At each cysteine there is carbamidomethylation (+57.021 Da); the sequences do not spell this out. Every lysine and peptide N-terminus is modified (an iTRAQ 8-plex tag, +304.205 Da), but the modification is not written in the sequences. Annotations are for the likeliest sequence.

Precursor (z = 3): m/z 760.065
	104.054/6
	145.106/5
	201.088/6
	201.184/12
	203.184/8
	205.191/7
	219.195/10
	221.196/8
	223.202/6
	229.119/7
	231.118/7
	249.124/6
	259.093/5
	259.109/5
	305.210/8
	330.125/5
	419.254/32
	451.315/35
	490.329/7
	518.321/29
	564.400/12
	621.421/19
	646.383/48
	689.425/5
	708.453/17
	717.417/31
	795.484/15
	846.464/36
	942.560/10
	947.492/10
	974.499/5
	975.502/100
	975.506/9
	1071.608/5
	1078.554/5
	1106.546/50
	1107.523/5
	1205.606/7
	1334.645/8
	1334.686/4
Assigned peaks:
* 451.315 = y1 +K
* 419.254 = b1 +N
* 518.321 = b2 +V
* 646.383 = b3 +Q
* 1334.686 = b9
* 490.329 = a2
* 104.054 = imm. M
* 305.210 = whole tag
Hits:
#1 NVQSFPLDEQMYAK (0.90)
Modifications: only the fixed ones; Elemental formula: C88[13C]14H160N24[15N]2O30S; Calculated monoisotopic mass: 2277.1925 Da; Cleavages seen: 5 of 13; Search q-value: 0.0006; Protein match: SUN domain-containing protein (SUCO, A0ABI7WG46); Location: 407-420; Protein's organism: Felis catus; Neutral mass: 2277.173 Da; Residues the ladder does not order: S4-E9, Q10-A13

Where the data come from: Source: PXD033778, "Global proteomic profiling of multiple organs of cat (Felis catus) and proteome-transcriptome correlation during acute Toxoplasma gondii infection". The sample originates from Felis catus. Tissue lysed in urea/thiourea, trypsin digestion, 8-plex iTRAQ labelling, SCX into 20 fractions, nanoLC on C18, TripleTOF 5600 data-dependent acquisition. The digesting enzyme was trypsin. The data come from TripleTOF 5600.